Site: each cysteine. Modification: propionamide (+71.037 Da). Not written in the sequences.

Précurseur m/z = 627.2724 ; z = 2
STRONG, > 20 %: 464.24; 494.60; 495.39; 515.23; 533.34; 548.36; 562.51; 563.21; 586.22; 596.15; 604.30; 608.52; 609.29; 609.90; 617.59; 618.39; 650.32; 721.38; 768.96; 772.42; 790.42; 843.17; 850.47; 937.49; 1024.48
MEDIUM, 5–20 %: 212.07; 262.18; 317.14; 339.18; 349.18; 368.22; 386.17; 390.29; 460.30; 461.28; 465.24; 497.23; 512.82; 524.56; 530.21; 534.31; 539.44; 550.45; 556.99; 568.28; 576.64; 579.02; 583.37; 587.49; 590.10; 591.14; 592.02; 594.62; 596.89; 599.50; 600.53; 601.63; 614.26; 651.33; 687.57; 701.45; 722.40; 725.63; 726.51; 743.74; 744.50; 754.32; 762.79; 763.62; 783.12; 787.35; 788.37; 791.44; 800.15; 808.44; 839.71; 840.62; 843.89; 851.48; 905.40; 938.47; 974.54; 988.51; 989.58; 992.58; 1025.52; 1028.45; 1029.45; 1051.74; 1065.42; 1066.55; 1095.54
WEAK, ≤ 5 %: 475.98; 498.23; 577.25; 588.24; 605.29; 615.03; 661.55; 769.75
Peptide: GTASSEAWDSSR
Certainty: 0.99
Modifications: none
Calculated mass: 1252.5320 Da
Bond coverage: 9 of 11
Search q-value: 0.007
Neutral mass: 1252.530 Da
Peptide ends: one end was not made by the enzyme
Residues the ladder does not order: G1-T2, S11-R12
Peaks accounted for: 212.07 = b3-H2O | 262.18 = y2 | 317.14 = b4 | 349.18 = y3 | 386.17 = b5-H2O | 464.24 = y4 | 465.24 = y4 13C | 512.82 = y9(2+) | 515.23 = b6-H2O | 533.34 = b6 | 534.31 = b6 13C | 548.36 = y10(2+) | 604.30 = b7 | 605.29 = b7 13C | 618.39 = precursor-H2O(2+) | 650.32 = y5 | 651.33 = y5 13C | 721.38 = y6 | 722.40 = y6 13C | 772.42 = b8-H2O | 790.42 = b8 | 791.44 = b8 13C | 850.47 = y7 | 851.48 = y7 13C | 905.40 = b9 | 937.49 = y8 | 938.47 = y8 13C | 992.58 = b10 | 1024.48 = y9 | 1025.52 = y9 13C | 1095.54 = y10

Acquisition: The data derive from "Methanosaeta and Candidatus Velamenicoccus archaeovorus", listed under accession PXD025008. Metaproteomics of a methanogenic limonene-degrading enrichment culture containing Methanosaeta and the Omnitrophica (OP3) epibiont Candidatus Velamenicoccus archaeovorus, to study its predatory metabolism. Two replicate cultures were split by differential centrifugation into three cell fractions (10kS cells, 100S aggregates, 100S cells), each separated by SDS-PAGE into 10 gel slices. Sample details: run type: fraction series; organism: Methanosaeta and Candidatus Velamenicoccus archaeovorus (enrichment culture); material: cells; medium: methanogenic medium with limonene as carbon source; extract: 10 000 S pellet (10kS cells); fraction: gel slice 04. The digestion used trypsin. Instrument: LTQ Orbitrap Velos (fragmentation by CID). MS2 resolution: low (0.5 m/z tolerance).